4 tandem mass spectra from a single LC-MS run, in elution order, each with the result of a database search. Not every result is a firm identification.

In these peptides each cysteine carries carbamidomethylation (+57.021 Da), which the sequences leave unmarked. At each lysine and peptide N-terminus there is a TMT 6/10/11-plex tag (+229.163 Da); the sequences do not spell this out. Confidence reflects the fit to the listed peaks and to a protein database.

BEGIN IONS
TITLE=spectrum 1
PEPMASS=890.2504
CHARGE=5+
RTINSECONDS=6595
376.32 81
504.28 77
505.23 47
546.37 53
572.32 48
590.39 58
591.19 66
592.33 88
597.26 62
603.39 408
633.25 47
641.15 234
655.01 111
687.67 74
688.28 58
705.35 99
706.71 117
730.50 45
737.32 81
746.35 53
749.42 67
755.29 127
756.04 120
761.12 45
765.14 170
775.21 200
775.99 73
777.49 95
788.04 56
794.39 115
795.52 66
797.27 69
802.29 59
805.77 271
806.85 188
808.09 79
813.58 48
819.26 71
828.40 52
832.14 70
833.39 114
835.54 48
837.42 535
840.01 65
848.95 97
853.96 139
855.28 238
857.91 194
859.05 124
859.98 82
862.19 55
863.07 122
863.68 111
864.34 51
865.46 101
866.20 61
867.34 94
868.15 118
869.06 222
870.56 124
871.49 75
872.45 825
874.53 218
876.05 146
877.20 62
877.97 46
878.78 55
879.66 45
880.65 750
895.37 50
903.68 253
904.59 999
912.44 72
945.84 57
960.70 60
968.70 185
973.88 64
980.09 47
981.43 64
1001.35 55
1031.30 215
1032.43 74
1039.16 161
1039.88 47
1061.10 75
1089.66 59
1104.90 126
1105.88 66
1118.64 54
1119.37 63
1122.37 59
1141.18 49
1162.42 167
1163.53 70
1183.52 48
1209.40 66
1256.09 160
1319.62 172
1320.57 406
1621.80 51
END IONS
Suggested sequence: FQPSTVHDYRQEEDVFDGEEPVTTQTSEETKK selected as M+3 (98%)
Explained intensity: 23% | Protein: Dystonin (DST, Q03001)
Interpreted peaks: y1 = 376.32; y6(2+) = 590.39; y7(2+) = 641.15; y13(2+) = 968.70; y16(2+) = 1119.37; b15(2+) = 1031.30; b16(2+) = 1104.90; b17(2+) = 1162.42; b17(3+) = 775.21; b18(3+) = 794.39; b19(3+) = 837.42; b20(2+) = 1319.62; b6-NH3 = 872.45

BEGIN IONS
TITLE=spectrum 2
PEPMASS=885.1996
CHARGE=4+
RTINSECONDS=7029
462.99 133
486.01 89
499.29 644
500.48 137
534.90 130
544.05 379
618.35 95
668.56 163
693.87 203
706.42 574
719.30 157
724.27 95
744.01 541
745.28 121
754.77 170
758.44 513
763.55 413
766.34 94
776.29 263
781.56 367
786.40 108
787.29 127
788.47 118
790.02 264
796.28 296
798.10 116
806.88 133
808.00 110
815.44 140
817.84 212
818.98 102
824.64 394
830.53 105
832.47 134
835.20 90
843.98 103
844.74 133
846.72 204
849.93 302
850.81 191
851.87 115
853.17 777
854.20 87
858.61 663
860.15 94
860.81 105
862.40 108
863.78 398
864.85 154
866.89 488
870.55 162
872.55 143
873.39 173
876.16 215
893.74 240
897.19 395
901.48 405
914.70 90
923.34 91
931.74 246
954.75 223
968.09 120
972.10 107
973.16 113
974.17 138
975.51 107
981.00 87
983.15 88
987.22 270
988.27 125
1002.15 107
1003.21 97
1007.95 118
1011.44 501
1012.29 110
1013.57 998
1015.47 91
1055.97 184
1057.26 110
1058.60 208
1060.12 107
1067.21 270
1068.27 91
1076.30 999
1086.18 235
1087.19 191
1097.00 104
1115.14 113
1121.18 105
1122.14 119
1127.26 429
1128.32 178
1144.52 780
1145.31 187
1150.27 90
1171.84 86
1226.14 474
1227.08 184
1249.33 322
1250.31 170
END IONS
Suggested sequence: ETTGTGPNVYHENDTIAKYEIMDGAPVR selected as M+1 (99%)
Explained intensity: 32% | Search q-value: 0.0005 | Protein: Vacuolar protein sorting-associated protein 26B (VPS26B, Q4G0F5)
Interpreted peaks: y5 = 499.29; y7 = 745.28; y10 = 1150.27; y14(2+) = 897.19; y16(2+) = 1011.44; y17(2+) = 1076.30; y18(2+) = 1144.52; y18(3+) = 763.55; y19(2+) = 1226.14; b5 = 719.30; b6 = 776.29; b10 = 1249.33; b12(2+) = 758.44; b15(2+) = 923.34; b17(2+) = 1015.47; b23(3+) = 1013.57; y9 or b8 = 987.22; y5 isotope = 500.48; b10 isotope = 1250.31

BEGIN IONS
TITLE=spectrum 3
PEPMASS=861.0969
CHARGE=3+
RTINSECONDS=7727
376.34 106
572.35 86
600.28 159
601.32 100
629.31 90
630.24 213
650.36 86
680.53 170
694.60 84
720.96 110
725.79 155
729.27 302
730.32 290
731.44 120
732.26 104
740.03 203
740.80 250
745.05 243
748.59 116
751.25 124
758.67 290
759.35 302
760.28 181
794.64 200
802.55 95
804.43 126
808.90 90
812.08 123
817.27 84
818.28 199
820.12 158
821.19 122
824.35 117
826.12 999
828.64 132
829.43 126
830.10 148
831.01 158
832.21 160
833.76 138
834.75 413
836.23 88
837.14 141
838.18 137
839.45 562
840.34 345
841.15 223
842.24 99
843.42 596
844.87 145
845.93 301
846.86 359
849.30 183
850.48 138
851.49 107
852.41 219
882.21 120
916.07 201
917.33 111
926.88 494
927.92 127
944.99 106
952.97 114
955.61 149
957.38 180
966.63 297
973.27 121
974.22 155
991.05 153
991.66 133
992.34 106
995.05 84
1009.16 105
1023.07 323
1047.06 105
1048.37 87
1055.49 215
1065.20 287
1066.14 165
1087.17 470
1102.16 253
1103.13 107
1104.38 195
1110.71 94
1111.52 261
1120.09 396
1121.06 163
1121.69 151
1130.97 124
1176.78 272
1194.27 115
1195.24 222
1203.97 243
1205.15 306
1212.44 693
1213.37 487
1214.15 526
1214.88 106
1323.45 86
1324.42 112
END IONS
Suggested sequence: LQ[Deamidated]EEMLQREEAENTLQSFR (50%); else LQEEMLQREEAEN[Deamidated]TLQSFR (40%); else LQEEMLQ[Deamidated]REEAENTLQSFR (5%)
The doubt is over which residue is modified.
Protein: Vimentin (VIM, P08670)
Interpreted peaks (best match): y6 = 751.25; y9 = 1065.20; y10 = 1194.27; y11 = 1323.45; y12(2+) = 740.03; y13(2+) = 804.43; y15(2+) = 926.88; y16(2+) = 991.05; y17(2+) = 1055.49; y18(2+) = 1120.09; b6 = 974.22; b10(2+) = 759.35; b15(2+) = 1023.07; b16(2+) = 1087.17; b18(2+) = 1203.97; y9 isotope = 1066.14

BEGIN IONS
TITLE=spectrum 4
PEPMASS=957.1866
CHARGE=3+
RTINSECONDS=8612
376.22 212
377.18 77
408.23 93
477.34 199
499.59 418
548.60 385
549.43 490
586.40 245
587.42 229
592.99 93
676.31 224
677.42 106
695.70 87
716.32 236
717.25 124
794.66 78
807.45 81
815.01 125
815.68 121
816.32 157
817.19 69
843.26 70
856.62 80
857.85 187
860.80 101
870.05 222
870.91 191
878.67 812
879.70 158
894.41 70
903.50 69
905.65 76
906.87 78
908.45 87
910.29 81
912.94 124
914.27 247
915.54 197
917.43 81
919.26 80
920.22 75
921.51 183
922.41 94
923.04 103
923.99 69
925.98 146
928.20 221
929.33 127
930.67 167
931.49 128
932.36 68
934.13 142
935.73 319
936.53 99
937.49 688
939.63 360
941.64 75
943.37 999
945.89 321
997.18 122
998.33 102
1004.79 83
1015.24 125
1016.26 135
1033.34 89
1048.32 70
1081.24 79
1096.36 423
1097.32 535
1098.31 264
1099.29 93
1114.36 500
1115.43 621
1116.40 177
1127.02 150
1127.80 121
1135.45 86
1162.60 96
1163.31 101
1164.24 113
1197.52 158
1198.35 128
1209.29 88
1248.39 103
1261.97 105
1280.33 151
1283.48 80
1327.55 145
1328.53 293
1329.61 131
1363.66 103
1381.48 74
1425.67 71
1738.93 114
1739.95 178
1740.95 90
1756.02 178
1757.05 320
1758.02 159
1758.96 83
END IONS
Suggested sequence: TVTNAVVTVPAYFNDSQRQ[Deamidated]ATK (40%); else TVTNAVVTVPAYFN[Deamidated]DSQRQATK (20%); else TVTNAVVTVPAYFNDSQR[Deamidated]QATK (15%); else TVTNAVVTVPAYFNDSQ[Deamidated]RQATK (15%)
The doubt is over which residue is modified.
Protein: Heat shock cognate 71 kDa protein (HSPA8, P11142)
Interpreted peaks (best match): y1 = 376.22; y2 = 477.34; y3 = 548.60; y7 = 1048.32; y11(2+) = 794.66; y13 = 1756.02; y13(2+) = 878.67; y14(2+) = 928.20; b5 = 716.32; b9 = 1114.36; b18(2+) = 1097.32; b20(2+) = 1197.52; y5-NH3 = 816.32; b16-H2O(2+) = 945.89; y1 isotope = 377.18; b5 isotope = 717.25; y5-NH3 isotope = 817.19

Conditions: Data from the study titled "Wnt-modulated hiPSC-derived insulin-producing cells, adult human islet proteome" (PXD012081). The origin of the sample is Homo sapiens. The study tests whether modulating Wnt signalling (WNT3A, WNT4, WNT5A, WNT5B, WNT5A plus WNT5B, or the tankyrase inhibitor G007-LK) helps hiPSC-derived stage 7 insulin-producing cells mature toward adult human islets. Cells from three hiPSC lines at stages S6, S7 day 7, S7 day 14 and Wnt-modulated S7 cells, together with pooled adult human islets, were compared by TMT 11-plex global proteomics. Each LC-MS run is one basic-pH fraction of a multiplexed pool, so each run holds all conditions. Digestion enzyme: trypsin. Instrument: Orbitrap Fusion, CID. Fragments were measured at unit resolution, so match them within 0.5 m/z.